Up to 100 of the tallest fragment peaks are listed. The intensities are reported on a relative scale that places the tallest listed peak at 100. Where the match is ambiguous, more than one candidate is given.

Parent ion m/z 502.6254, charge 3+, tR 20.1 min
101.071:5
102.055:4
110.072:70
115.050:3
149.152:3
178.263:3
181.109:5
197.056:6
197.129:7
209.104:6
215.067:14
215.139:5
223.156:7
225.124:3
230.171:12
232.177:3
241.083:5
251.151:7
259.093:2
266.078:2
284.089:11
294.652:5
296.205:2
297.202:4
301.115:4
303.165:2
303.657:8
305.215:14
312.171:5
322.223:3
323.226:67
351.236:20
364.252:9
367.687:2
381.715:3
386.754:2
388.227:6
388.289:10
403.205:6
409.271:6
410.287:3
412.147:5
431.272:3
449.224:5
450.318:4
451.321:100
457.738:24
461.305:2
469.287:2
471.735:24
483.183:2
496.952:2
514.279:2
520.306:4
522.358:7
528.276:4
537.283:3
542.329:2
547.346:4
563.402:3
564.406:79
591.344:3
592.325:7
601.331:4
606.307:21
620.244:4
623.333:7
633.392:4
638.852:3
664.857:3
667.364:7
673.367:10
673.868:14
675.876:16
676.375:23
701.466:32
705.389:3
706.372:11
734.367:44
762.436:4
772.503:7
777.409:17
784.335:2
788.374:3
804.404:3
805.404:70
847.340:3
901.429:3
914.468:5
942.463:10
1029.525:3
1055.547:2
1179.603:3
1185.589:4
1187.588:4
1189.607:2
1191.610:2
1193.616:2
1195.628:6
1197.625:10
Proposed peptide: not identified
Neutral mass: 1504.854 Da

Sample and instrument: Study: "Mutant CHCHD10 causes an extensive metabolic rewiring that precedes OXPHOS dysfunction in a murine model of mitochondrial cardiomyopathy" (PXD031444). Species of origin: Mus musculus. Experimental condition: material: heart. Digestion protease: trypsin. The measurements used Orbitrap Fusion Lumos as the mass spectrometer and HCD for fragmentation.